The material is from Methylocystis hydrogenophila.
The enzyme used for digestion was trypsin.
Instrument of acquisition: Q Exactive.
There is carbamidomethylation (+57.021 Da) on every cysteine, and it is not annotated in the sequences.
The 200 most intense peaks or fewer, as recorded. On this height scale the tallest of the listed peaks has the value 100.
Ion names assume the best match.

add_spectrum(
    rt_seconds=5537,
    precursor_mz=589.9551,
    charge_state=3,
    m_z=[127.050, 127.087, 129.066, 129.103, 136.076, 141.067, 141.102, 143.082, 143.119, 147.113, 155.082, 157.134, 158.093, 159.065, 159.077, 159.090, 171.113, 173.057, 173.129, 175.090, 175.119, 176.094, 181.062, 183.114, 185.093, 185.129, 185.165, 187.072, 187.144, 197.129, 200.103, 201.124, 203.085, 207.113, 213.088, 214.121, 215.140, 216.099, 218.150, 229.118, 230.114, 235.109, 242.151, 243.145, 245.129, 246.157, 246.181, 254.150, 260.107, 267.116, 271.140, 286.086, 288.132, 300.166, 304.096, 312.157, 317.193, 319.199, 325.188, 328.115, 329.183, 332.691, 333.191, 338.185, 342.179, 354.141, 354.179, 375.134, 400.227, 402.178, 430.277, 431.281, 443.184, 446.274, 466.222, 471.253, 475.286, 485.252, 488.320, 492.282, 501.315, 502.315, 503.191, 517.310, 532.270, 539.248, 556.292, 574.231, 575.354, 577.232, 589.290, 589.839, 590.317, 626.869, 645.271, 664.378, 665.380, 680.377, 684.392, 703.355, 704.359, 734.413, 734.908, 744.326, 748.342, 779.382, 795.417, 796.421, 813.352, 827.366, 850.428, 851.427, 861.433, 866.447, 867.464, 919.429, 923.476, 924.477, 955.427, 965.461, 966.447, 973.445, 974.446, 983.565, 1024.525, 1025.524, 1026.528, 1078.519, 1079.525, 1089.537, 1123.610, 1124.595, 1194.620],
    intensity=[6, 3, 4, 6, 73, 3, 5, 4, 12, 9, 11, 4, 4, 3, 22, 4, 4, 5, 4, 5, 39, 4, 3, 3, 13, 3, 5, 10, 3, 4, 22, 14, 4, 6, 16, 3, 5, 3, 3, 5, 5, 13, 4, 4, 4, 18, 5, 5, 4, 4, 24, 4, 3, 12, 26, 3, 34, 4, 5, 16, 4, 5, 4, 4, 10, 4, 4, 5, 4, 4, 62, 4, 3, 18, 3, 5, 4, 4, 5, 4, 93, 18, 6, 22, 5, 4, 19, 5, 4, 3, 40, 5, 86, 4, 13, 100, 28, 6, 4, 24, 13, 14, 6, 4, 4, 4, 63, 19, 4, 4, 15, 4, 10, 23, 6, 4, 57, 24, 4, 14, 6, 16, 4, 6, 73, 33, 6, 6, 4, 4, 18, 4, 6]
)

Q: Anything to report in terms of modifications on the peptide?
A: No, there is none to report.

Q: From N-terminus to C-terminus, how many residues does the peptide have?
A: 19 residues in total.

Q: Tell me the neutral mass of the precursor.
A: The calculation (m/z − 1.00728) × 3 returns 1766.843 Da.

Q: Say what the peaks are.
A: 175.119 [y1 +R], 246.157 [y2 +A], 317.193 [y3 +A], 430.277 [y4 +I], 501.315 [y5 +A], 664.378 [y6 +Y], 332.691 [y6^2+], 795.417 [y7 +M], 866.447 [y8 +A], 923.476 [y9 +G], 1024.525 [y10 +T], 1123.610 [y11 +V], 1194.620 [y12 +A], 173.057 [b2 +GD], 304.096 [b3 +M], 375.134 [b4 +A], 503.191 [b6 +GA], 574.231 [b7 +A], 645.271 [b8 +A], 744.326 [b9 +V], 973.445 [b12 +TGA], 158.093 [y1-NH3], 300.166 [y3-NH3], 286.086 [b3-H2O], 827.366 [b10-H2O], 955.427 [b12-H2O], 129.066 [internal AG], 141.067 [internal TG-H2O], 143.082 [internal AA], 143.119 [internal AV-CO], 157.134 [internal AI-CO], 159.077 [internal TG], 171.113 [internal AV], 173.129 [internal VT-CO], 175.090 [internal MA-CO], 183.114 [internal VT-H2O], 185.129 [internal AI], 200.103 [internal AGA], 201.124 [internal VT], 203.085 [internal MA], 207.113 [internal YA-CO], 214.121 [internal AAA], 230.114 [internal TGA], 235.109 [internal YA], 242.151 [internal AAV], 260.107 [internal MAG], 271.140 [internal AGAA], 329.183 [internal AVTG], 136.076 [Y immonium], 333.191 [y6^2+ isotope], 431.281 [y4 isotope], 502.315 [y5 isotope], 665.380 [y6 isotope], 796.421 [y7 isotope], 924.477 [y9 isotope], 974.446 [b12 isotope], 1025.524 [y10 isotope], 1026.528 [y10 2nd isotope]

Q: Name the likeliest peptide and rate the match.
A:
* GDMAGAAAVTGAMYAIAAR: secure, 99%
Likely also present: DPDFFAFYR (2+, m/z 589.27): 213.088 [b2], 328.115 [b3], 338.185 [y2], 485.252 [y3], 556.292 [y4], 703.355 [y5], 850.428 [y6]